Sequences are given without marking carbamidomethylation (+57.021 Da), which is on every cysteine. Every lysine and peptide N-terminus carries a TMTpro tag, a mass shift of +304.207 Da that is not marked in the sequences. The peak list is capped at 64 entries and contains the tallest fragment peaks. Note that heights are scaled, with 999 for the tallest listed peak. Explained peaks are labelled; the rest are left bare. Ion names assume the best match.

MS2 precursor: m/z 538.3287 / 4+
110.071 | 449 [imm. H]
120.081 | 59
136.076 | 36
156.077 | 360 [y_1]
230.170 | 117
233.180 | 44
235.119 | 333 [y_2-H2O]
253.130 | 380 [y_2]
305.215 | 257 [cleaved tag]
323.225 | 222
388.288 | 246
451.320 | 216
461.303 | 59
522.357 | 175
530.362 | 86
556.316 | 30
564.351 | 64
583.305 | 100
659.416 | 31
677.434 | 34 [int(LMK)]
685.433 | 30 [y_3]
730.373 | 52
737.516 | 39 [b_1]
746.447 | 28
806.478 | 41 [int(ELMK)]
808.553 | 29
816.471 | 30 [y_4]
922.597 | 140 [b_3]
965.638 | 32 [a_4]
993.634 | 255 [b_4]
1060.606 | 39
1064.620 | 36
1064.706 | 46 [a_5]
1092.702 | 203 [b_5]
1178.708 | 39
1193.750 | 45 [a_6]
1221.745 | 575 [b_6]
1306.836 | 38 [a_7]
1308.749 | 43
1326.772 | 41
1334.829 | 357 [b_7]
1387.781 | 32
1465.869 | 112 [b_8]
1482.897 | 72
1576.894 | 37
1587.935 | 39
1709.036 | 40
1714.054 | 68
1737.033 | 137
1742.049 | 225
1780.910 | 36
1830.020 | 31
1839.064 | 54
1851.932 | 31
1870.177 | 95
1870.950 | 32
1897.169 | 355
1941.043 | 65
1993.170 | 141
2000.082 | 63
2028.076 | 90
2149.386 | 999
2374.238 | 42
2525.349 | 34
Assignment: KGQAVELMKPH
P(correct): 0.99
PTMs: only the fixed ones
Molecular formula: C78[13C]21H167N19[15N]6O24S
Bond coverage: 9 of 10
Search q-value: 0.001
Protein: Protein phosphatase 1E (Ppm1e, Q80Z30)
Cleavage: one end was not made by the enzyme

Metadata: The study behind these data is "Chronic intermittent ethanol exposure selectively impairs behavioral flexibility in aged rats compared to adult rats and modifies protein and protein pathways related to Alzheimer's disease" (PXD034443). Taxon: Rattus norvegicus. The sample: material: hippocampus; time: young adult (8 weeks old at start); tmt mix: ethanol gavage and water gavage rats; fraction: 14. Proteolytic enzyme: trypsin. The spectra were recorded on Q Exactive HF.